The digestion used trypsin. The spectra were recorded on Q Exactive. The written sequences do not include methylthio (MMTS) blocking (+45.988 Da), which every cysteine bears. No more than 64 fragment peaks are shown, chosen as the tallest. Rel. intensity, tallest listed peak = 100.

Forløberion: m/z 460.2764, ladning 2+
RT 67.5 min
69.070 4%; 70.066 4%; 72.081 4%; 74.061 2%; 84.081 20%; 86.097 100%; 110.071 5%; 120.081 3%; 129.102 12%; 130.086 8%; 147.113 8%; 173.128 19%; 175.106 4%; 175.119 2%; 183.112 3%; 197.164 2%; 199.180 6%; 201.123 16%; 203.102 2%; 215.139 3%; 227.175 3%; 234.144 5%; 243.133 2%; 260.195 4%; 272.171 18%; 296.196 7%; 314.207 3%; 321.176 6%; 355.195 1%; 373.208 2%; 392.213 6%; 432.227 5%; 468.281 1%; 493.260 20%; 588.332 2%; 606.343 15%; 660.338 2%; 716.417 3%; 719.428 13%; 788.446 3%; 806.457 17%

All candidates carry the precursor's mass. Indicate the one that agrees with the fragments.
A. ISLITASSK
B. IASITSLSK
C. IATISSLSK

A fits best.

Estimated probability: 0.99
Annotation:
  147.113 y1
  234.144 y2
  321.176 y3
  392.213 y4
  493.260 y5
  606.343 y6
  719.428 y7
  806.457 y8
  201.123 b2
  314.207 b3
  129.102 y1-H2O
  130.086 y1-NH3
  588.332 y6-H2O
  788.446 y8-H2O
  183.112 b2-H2O
  296.196 b3-H2O
  173.128 a2
  199.180 internal LI-CO
  215.139 internal IT
  227.175 internal LI
  373.208 internal ITAS
  74.061 imm T
  84.081 imm K-NH3
  86.097 imm L/I